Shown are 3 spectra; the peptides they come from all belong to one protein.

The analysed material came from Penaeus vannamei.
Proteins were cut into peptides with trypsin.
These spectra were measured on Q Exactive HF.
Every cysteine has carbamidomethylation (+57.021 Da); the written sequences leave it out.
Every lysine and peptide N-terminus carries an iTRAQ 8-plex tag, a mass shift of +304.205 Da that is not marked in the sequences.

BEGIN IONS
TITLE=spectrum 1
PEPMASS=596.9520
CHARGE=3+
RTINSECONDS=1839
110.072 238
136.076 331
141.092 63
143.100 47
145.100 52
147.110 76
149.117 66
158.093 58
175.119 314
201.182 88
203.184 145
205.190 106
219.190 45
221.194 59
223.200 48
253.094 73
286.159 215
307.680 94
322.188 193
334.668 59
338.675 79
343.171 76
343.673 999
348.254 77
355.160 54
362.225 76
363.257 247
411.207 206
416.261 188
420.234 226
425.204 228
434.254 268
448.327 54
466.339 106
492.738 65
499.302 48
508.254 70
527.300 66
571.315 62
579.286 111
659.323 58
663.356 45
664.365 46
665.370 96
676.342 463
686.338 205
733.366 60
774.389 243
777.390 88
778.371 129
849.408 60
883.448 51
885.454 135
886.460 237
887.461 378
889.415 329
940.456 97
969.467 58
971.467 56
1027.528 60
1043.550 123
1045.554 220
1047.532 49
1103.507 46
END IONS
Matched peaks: y1 175.119, y2 322.188, y4 508.254, y5 579.286, y6 676.342, y6++ 338.675, y7 777.390, y8 940.456, y9 1103.507, b1 434.254, b2 571.315, b2++ 286.159, b3 686.338, b3++ 343.673, b4 849.408, b4++ 425.204, y1-NH3 158.093, y6-NH3 659.323, b3-H2O++ 334.668, internal HD 253.094, internal PAGE 355.160, imm H 110.072, imm Y 136.076
Putative peptide: EHDYYTPAGEFR
Conf.: 99%

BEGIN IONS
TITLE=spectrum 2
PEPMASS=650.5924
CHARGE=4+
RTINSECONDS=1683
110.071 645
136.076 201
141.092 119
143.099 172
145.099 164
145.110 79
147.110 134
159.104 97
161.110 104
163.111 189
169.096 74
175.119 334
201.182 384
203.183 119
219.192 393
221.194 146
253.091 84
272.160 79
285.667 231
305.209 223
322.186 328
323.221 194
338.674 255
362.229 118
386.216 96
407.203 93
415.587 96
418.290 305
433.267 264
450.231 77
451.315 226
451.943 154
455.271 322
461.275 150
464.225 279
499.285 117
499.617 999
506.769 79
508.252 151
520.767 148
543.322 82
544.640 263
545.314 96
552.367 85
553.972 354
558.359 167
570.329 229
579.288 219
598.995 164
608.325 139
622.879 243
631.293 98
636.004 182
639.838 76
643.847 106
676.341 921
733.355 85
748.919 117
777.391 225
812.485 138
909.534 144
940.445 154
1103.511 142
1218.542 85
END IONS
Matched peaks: y1 175.119, y2 322.186, y4 508.252, y5 579.288, y6 676.341, y6++ 338.674, y7 777.391, y8 940.445, y9 1103.511, y10 1218.542, b1 362.229, b2 433.267, b3 570.329, b3++ 285.667, b5++ 558.359, b6++ 622.879, b6+++ 415.587, b7+++ 461.275, b8++ 748.919, b8+++ 499.617, b9+++ 553.972, b10+++ 608.325, internal PA 169.096, internal HD 253.091, internal HIKE 812.485, imm H 110.071, imm Y 136.076
Putative peptide: GAHIKEHDYYTPAGEFR
Conf.: 99%

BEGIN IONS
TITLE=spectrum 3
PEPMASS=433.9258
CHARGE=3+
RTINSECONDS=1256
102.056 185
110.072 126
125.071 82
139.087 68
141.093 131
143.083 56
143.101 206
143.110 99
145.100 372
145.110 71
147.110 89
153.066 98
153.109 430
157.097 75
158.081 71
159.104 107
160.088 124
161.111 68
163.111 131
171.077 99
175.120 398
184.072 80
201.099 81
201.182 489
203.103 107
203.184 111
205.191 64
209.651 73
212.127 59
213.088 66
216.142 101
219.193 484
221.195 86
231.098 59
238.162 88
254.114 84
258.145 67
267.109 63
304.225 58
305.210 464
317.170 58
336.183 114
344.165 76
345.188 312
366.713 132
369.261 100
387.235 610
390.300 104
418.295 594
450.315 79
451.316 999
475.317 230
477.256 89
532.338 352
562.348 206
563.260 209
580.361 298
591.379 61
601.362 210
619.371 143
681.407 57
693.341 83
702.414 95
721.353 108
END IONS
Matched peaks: y1 451.316, y2 580.361, y3 681.407, b1 418.295, b2 475.317, b3 532.338, b4 619.371, y2-H2O 562.348, b4-H2O 601.362, b5-H2O 702.414, a1 390.300, a4 591.379, imm E 102.056, cleaved tag 305.210
Putative peptide: IGGSTEK
Conf.: 99%

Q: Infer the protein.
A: Dolichyl-diphosphooligosaccharide--protein glycosyltransferase subunit STT3A (C7M84_023176, A0A3R7QMB5).

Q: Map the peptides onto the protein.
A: IGGSTEK (608-614), GAHIKEHDYYTPAGEFR (615-631), EHDYYTPAGEFR (620-631).

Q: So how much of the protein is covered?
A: A total of 24 of 708 residues (3%).